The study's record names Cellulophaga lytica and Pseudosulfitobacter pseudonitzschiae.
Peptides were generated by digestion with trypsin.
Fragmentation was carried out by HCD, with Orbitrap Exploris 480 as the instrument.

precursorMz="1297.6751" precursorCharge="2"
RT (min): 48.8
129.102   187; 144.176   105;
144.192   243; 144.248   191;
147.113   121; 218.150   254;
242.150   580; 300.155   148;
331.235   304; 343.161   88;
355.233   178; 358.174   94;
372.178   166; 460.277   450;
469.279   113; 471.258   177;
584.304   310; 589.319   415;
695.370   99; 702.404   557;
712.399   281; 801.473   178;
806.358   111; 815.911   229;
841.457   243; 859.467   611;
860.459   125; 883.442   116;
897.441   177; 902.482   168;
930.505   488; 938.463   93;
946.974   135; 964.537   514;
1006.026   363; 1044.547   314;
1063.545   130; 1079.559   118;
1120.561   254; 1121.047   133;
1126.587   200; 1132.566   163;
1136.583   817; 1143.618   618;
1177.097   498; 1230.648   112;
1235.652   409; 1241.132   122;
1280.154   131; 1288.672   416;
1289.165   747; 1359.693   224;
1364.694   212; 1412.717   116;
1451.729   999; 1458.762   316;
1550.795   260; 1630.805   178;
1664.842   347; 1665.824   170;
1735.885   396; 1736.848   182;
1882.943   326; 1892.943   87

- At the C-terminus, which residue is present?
  Lysine, symbol K.

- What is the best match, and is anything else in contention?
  {"IQLNDKFANVSEVGDYVLEEIAK": "very high"}

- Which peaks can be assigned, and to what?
  129.102  y1-18
147.113  y1
218.150  y2
242.150  b2
331.235  y3
343.161  internal LND
355.233  b3
358.174  internal NDK
372.178  internal LEE
460.277  y4
469.279  b4
471.258  internal LNDK
584.304  b5
589.319  y5
695.370  b6-17
702.404  y6
712.399  b6
801.473  y7
815.911  b15^2
841.457  b7-18
859.467  b7
897.441  b16^2
930.505  b8
938.463  b17-17^2
946.974  b17^2
964.537  y8
1006.026  y18^2
1044.547  b9
1063.545  y19^2
1079.559  y9
1120.561  y20^2
1126.587  b10-17
1132.566  b20^2
1136.583  y10
1143.618  b10
1177.097  y21^2
1230.648  b11
1235.652  y11
1241.132  y22^2
1288.672  precursor-18^2
1289.165  precursor-17^2
1359.693  b12
1364.694  y12
1451.729  y13
1458.762  b13
1550.795  y14
1630.805  b15
1664.842  y15
1735.885  y16
1882.943  y17
1892.943  b17